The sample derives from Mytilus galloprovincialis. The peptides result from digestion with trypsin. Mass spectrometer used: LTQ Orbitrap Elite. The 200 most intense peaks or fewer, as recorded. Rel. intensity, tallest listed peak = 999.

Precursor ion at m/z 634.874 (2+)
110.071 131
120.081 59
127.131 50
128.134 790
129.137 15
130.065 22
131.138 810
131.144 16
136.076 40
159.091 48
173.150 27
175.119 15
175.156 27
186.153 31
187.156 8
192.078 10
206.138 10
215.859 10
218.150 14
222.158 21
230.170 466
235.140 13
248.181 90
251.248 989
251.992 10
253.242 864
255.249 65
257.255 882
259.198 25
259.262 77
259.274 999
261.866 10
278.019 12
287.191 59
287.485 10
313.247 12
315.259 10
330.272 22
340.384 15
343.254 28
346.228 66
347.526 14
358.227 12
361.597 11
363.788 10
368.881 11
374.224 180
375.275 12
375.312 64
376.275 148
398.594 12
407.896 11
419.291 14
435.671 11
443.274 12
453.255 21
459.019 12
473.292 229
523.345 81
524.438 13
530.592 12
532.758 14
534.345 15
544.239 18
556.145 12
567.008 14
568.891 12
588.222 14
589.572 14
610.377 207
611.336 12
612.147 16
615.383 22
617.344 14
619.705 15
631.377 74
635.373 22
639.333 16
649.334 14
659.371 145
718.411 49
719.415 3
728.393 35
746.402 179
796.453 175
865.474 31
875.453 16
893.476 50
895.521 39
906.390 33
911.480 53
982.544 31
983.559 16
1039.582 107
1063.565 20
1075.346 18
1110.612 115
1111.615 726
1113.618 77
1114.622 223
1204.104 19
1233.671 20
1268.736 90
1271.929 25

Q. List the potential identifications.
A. (tmt)-GSVWSFK(tmt) - almost certain

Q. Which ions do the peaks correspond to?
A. 120.08 (imm(F)), 127.13 (reporter ion), 128.13 (reporter ion), 129.14 (reporter ion), 131.14 (reporter ion), 131.14 (reporter ion), 159.09 (imm(W)), 230.17 (whole tag), 259.20 (a(1)), 287.19 (b(1)), 346.23 (a(2)), 374.22 (b(2)), 376.28 (y(1)), 473.29 (b(3)), 523.35 (y(2)), 610.38 (y(3)), 631.38 (a(4)), 659.37 (b(4)), 718.41 (a(5)), 719.42 (a(5) M+1), 728.39 (b(5)-H2O), 746.40 (b(5)), 796.45 (y(4)), 865.47 (a(6)), 875.45 (b(6)-H2O), 893.48 (b(6)), 895.52 (y(5)), 982.54 (y(6)), 1268.74 (parent)

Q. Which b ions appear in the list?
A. b1, b2, b3, b4, b5 and b6.

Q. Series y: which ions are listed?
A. y1, y2, y3, y4, y5 and y6.